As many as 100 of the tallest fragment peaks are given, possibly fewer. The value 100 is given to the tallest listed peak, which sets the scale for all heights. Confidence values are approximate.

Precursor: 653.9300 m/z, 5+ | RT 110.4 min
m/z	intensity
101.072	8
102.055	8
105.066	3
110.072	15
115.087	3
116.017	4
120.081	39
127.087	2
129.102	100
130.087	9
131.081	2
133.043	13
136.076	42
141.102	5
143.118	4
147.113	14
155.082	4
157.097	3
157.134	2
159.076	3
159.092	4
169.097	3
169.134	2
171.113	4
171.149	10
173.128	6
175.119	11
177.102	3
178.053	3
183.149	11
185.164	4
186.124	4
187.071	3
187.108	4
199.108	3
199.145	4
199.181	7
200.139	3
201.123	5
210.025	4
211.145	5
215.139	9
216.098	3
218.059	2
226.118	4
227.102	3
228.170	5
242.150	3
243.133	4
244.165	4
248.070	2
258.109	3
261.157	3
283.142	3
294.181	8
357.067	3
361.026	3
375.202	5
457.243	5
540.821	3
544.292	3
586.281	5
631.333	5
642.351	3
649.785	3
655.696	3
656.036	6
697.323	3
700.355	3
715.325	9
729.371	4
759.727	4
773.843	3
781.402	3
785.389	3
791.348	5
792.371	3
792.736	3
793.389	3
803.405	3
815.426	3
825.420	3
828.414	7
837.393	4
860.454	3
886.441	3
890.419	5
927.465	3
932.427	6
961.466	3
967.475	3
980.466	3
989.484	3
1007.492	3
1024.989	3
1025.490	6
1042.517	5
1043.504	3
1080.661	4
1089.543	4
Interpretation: KVVGC(+57.02)SC(+57.02)VVVKDYGKESQ(+0.98)AKDVIEEYFK
Probability: 55%
Could also be: KVVGC(+57.02)SC(+57.02)VVVKDYGKESQAKDVIEEYFK at M+1 [40%]
Either deamidation, or the instrument picked a heavier isotope.
Source protein: Small ribosomal subunit protein eS12 (RPS12, P25398)
Protein positions: 102-129
Measured neutral mass: 3264.614 Da
Peak labels under the best match:
129.102  y1-H2O
136.076  imm(Y)
120.081  imm(F)
147.113  y1
133.043  imm(C(cam))
715.325  y5
130.087  y1-NH3
102.055  imm(E)
294.181  y2
828.414  y6
1025.490  y17++
586.281  y4
791.348  b7
631.333  b6
1042.517  y8
228.170  b2
890.419  b8
457.243  y3
211.145  b2-NH3
1089.543  y18++
759.727  y19+++
729.371  y12++
980.466  y25+++
927.465  y7
792.736  y20+++
697.323  y5-H2O
886.441  y15++
544.292  b5
989.484  b9
961.466  y24+++

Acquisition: Taxon: Homo sapiens. The protease used was trypsin. Fragmentation = HCD.